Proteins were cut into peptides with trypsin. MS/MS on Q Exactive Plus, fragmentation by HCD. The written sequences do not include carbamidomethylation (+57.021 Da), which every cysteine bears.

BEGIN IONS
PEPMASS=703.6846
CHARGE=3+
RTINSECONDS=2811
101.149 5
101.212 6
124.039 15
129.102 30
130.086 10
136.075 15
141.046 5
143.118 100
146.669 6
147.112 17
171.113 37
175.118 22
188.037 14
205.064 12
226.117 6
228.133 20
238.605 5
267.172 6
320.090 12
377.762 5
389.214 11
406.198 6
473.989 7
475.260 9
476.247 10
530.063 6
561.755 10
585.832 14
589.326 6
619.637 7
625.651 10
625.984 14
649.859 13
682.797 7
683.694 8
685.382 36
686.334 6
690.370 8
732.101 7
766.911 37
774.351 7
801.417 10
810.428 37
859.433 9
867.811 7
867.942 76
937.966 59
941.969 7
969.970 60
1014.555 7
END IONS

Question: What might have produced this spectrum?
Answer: AVGM[Oxidation]DSYAQRPVQTLSGGQK (high, 99%)

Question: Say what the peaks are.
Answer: 129.102: y1-H2O; 130.086: y1-NH3; 136.075: Imm-Y; 143.118: a2; 147.112: y1; 171.113: b2; 205.064: internal GM[Oxidation]; 228.133: b3; 320.090: internal GM[Oxidation]D; 389.214: y4; 476.247: y5; 585.832: y11++; 589.326: y6; 649.859: y12++; 685.382: y13++; 690.370: y7; 766.911: y14++; 801.417: y8-NH3; 810.428: y15++; 859.433: y16-NH3++; 867.942: y16++; 937.966: y18-CH4SO++; 969.970: y18++; 1014.555: y10

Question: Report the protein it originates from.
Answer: ABC transporter domain-containing protein (Mp_1g02590, A0AAF6AKS3), residues 237 to 256 (other genes whose proteins hold it: 1).

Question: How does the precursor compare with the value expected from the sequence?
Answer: The deviation from the calculated m/z of 703.6846 is 0.0 ppm.

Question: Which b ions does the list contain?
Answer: b2 and b3.

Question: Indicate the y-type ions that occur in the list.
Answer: y1, y4, y5, y6, y7, y10, y11, y12, y13, y14, y15, y16 and y18.